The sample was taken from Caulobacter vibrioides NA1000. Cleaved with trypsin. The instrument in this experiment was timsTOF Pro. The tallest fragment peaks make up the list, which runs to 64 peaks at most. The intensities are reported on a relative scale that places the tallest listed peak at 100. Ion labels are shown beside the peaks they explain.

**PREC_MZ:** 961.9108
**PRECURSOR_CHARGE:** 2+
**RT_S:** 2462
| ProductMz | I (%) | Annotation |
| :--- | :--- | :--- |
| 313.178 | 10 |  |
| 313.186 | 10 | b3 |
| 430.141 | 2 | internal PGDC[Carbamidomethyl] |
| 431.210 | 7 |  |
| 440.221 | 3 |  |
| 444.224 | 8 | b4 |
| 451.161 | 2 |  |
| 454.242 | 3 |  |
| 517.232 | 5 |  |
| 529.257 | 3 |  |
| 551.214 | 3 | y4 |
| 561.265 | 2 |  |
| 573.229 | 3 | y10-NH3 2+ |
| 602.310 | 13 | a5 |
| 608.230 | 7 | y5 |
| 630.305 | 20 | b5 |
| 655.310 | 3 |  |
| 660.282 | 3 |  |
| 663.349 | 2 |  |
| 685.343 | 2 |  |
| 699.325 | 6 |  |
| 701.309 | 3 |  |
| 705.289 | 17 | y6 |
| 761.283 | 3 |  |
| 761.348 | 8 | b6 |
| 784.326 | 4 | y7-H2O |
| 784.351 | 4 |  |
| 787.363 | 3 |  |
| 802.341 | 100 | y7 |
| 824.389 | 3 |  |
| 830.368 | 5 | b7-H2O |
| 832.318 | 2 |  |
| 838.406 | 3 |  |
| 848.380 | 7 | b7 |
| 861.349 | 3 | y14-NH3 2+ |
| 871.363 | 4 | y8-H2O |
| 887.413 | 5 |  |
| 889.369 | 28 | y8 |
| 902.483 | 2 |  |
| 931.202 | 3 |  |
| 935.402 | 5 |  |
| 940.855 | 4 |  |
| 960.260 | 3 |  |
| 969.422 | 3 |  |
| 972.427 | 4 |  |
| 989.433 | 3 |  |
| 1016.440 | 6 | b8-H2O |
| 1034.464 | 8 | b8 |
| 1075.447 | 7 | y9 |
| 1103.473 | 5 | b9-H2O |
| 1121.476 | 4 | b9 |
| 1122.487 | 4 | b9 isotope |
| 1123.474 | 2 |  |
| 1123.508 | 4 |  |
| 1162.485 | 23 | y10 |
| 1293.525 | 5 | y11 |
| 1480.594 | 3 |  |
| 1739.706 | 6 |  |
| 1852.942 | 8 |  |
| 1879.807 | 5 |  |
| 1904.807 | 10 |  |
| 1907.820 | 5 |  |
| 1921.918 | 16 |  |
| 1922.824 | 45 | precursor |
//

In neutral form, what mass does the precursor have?
1921.807 Da, calculated as (m/z − 1.00728) × 2.

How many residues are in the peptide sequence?
Peptide length = 16 residues.

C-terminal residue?
That is lysine (K).

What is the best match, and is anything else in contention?
LAQMWMSWSPPGDC[Carbamidomethyl]EK
Confidence: high, 99%
Other contenders: none close

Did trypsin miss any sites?
No site was missed.